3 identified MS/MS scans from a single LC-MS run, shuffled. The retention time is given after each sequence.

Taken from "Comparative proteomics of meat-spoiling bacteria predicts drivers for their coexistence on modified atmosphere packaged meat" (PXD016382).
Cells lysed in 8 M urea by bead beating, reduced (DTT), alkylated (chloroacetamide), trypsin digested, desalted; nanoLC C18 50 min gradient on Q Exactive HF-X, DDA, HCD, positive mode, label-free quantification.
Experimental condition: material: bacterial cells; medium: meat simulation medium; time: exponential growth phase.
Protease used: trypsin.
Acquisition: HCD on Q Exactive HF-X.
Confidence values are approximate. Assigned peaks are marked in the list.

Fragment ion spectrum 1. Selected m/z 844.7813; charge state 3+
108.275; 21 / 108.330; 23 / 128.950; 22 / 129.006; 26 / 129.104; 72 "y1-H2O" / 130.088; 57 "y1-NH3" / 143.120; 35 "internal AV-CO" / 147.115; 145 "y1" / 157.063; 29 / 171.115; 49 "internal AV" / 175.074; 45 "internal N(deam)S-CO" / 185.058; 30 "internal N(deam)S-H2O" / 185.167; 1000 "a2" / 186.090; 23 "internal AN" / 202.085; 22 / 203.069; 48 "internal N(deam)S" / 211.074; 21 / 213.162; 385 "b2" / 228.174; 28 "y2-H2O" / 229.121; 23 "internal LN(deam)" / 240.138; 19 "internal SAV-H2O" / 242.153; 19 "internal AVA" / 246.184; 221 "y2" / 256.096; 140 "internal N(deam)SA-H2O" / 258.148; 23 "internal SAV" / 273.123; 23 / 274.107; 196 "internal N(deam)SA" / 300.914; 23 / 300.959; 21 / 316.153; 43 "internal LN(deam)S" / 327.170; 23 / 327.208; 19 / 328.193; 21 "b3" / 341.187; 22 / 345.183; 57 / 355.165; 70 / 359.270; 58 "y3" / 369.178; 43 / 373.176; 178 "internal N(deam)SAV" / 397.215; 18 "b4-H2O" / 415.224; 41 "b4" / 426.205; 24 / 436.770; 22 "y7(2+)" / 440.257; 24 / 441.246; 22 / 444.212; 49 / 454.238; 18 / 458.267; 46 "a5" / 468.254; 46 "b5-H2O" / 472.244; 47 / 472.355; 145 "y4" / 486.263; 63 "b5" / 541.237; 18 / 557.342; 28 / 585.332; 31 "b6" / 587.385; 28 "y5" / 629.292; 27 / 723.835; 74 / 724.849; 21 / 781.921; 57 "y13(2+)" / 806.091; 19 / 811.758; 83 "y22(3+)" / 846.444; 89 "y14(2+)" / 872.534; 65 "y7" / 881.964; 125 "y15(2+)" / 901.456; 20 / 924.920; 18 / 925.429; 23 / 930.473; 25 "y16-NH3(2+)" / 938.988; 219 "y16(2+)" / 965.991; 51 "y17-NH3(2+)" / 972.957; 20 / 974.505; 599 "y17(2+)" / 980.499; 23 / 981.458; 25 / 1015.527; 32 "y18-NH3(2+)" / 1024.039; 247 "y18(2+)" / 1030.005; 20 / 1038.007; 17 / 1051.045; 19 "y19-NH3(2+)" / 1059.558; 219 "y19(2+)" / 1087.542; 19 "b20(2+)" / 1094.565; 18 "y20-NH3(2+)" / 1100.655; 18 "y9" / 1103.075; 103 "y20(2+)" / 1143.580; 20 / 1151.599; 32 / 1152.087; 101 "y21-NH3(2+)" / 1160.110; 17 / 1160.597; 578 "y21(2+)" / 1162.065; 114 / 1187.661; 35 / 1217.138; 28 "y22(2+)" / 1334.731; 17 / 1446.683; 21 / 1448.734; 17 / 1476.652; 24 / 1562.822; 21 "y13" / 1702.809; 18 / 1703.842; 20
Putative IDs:
- VLN(deam)SAVANAENNFSLDREDLIVK | secure
Retention time: 54.7 min

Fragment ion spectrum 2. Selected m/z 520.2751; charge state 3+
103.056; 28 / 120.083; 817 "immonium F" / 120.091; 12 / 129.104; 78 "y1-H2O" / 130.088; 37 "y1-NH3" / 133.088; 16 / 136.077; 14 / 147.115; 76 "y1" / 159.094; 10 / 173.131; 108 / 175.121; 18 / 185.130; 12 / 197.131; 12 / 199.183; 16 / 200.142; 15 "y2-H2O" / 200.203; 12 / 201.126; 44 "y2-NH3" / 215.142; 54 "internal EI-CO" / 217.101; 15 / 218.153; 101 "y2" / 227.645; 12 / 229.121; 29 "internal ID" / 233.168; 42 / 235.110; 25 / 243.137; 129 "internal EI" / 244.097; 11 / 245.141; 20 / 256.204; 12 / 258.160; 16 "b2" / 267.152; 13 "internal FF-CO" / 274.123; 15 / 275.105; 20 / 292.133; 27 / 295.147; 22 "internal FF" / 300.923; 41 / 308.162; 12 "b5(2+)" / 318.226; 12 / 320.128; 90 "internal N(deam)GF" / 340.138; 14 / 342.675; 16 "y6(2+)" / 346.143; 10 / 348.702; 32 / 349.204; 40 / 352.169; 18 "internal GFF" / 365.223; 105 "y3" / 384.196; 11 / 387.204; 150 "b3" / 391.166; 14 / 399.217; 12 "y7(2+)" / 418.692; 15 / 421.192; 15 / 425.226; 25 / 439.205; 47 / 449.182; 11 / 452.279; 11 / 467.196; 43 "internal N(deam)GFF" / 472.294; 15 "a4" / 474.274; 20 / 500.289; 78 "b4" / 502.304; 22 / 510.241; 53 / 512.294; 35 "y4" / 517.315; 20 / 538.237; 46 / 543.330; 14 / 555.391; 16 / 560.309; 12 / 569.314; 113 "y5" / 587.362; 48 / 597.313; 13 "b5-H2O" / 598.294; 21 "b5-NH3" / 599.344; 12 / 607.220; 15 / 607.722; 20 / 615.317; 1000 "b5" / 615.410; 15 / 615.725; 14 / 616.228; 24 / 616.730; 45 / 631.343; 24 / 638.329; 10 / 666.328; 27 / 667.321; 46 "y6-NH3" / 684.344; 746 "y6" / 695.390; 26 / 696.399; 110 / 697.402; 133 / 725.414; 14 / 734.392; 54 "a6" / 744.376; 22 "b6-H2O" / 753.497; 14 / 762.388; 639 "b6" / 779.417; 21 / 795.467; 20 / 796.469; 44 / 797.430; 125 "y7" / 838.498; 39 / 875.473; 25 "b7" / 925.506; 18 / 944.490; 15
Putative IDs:
- RTEIDFLN(deam)GFFAK | secure
Retention time: 56.9 min

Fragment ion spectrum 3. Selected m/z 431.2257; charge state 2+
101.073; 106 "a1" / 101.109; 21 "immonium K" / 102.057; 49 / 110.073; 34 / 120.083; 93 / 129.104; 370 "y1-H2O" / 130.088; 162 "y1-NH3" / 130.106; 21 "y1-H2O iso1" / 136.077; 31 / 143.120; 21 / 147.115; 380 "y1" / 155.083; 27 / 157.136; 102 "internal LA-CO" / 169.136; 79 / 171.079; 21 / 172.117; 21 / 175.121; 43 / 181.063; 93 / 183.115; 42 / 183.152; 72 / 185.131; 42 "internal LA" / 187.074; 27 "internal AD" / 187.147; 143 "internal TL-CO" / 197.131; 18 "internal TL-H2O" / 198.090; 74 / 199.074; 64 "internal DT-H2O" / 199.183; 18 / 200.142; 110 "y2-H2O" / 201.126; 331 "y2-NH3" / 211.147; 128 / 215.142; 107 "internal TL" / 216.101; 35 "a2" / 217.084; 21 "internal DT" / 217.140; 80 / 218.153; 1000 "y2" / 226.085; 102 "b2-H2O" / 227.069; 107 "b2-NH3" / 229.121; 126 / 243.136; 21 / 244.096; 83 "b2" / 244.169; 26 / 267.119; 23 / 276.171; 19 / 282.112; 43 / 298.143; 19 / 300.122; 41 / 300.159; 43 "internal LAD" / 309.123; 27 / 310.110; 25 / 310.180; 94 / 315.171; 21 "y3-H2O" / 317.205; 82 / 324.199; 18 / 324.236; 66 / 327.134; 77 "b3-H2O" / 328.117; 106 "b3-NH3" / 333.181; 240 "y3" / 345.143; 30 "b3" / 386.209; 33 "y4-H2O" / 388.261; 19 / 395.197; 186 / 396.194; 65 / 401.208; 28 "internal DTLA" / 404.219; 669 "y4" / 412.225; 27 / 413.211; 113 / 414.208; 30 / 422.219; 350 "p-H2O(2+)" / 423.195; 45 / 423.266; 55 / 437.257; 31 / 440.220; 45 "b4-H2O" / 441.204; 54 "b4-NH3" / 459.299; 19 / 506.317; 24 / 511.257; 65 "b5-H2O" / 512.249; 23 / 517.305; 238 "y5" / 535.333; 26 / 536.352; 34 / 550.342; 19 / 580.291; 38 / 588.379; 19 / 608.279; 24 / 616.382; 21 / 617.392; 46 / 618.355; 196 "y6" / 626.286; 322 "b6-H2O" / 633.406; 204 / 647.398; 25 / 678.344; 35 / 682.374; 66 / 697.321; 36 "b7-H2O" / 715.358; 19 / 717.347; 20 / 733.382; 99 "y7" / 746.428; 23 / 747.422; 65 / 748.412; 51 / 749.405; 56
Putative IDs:
- QDTLADAK | secure
Retention time: 40.8 min